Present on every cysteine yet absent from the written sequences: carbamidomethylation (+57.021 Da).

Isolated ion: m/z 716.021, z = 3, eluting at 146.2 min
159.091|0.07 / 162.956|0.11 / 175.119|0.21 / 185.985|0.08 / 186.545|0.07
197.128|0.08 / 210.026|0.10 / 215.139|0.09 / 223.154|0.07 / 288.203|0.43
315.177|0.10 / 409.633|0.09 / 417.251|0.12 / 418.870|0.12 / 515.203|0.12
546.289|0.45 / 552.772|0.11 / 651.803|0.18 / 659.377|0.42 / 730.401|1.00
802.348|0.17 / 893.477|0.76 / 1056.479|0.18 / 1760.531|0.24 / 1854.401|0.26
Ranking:
#1 GSGDVDHIMLDIYAIEELR: 0.90
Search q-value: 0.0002 | Measured neutral mass: 2145.041 Da
Labelled peaks: 175.119 y1; 288.203 y2; 417.251 y3; 546.289 y4; 552.772 y9-17^2+; 659.377 y5; 730.401 y6; 893.477 y7

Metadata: Enzyme: trypsin. Spectra were acquired on Q Exactive.